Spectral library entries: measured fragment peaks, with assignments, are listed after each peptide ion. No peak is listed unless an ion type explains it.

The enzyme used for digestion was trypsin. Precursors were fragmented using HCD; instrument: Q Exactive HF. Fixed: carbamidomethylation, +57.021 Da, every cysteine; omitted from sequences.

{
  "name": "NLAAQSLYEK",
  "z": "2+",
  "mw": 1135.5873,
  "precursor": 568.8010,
  "mass_to_charge": [909.465,838.428,639.337,439.218,299.172,228.134,200.139,147.113,136.076,129.103],
  "relInt": [0.767,0.362,0.241,0.128,0.224,0.474,1.000,0.200,0.269,0.153],
  "annotation": ["y8","y7","y5","y3","b3","b2","a2","y1","immonium Y","y1-H2O"]
}
Chance of being right: 0.99

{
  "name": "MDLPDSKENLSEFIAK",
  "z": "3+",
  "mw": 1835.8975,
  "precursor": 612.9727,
  "mass_to_charge": [1050.535,795.923,739.379,730.870,694.380,633.339,478.300,428.213,360.159,300.119,247.075,219.080,218.149,201.123,200.139,147.113,130.086,129.102,120.081,104.053],
  "relInt": [0.124,0.092,0.757,0.087,0.194,0.197,0.113,0.091,0.149,0.086,1.000,0.163,0.218,0.127,0.991,0.241,0.135,0.274,0.099,0.259],
  "annotation": ["y9","y14^2","y13^2","y13-NH3^2","y6","y11^2","y4","int. PDSK","b3","int. PDS","b2","a2","y2","y2-NH3","y2-H2O","y1","y1-NH3","y1-H2O","immonium F","immonium M"]
}
Chance of being right: 0.99

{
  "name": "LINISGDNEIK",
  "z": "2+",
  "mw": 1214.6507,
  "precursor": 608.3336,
  "mass_to_charge": [989.489,875.443,762.363,675.333,503.280,341.219,260.197,227.175,199.180,147.112,129.102],
  "relInt": [0.786,0.245,0.740,0.201,0.053,0.509,0.231,0.426,1.000,0.137,0.118],
  "annotation": ["y9","y8","y7","y6","y4","b3","y2","b2","a2","y1","y1-H2O"]
}
Chance of being right: 0.99

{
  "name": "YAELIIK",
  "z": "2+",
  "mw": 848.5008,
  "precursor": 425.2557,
  "mass_to_charge": [686.445,615.407,486.366,427.255,373.282,356.218,314.172,260.197,243.133,235.108,207.113,147.113,136.076,130.086,129.102],
  "relInt": [0.300,0.221,0.088,0.069,0.065,0.072,0.114,0.237,0.069,0.143,0.303,0.185,1.000,0.040,0.222],
  "annotation": ["y6","y5","y4","int. AELI","y3","int. ELI","int. AEL","y2","int. EL","b2","a2","y1","immonium Y","y1-NH3","y1-H2O"]
}
Chance of being right: 0.99

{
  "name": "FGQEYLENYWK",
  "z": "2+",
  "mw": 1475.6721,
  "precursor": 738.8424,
  "mass_to_charge": [1329.602,1312.568,1144.532,1126.514,1015.487,852.426,721.320,627.793,610.295,496.255,462.197,445.175,407.155,333.192,333.154,315.129,305.160,258.108,240.099,205.097,186.088,177.103,159.091,147.112,136.075,130.086,129.102,120.081,101.071],
  "relInt": [0.193,0.051,0.534,0.099,0.644,0.415,0.042,0.137,0.252,0.159,0.153,0.049,0.042,0.291,0.309,0.089,0.050,0.135,0.041,0.267,0.122,0.047,0.148,0.188,0.186,0.081,0.050,1.000,0.399],
  "annotation": ["y10","b10-H2O","y8","y8-H2O","y7","y6","b6-NH3","y9-H2O^2","y4","y3","b4","b4-NH3","int. ENY","y2","b3","int. GQE","a3","int. QE","int. QE-H2O","b2","int. GQ","a2","immonium W","y1","immonium Y","y1-NH3","y1-H2O","immonium F","immonium Q"]
}
Chance of being right: 0.99